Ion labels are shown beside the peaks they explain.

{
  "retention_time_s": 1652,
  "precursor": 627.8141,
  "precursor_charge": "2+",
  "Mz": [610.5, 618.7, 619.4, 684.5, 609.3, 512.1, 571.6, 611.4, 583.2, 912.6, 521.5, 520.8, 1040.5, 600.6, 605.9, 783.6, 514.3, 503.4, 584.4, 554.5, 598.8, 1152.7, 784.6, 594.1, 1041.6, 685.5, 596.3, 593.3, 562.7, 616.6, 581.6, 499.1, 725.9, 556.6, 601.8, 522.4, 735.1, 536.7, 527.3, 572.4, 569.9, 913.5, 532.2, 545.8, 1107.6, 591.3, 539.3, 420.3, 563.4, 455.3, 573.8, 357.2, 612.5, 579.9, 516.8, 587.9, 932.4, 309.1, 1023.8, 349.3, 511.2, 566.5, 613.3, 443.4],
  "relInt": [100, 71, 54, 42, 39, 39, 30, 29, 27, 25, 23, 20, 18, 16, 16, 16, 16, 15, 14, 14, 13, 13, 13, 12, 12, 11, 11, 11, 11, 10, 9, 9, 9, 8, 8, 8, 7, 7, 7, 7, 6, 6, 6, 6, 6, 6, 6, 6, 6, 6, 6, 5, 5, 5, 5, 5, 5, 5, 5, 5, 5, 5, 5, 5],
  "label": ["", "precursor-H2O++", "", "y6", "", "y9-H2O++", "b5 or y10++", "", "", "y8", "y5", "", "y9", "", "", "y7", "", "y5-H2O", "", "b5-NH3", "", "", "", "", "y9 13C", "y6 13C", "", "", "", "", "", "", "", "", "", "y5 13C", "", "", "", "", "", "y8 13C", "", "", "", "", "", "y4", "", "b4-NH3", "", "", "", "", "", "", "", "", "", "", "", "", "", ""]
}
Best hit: ITQEVYTN[Deamidated]GTK (probable)
Modifications: deamidation on N8
Formula: C54H87N13O21
Monoisotopic mass: 1253.6139 Da
Matched intensity: 36%
Backbone bonds with an ion: 6 of 10
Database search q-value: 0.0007
Source protein: Uncharacterized protein (SAMN02745229_04003, A0A1M6G0C2)
Organism: Butyrivibrio fibrisolvens
Neutral mass: 1253.614 Da
Order not fixed by the main ion series: I1-T2, N8-K11

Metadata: Seven gut bacterial species were grown in YCFA medium with wheat straw fiber or fructose as single cultures, pairwise cultures and four-member consortia to test how community partners reshape each species' proteome. Cell pellets and culture supernatants were profiled by GeLC-MS/MS or fractionated shotgun proteomics. Cleavage enzyme: trypsin. Fragmentation was done with CID. Fragment tolerance: 0.5 m/z.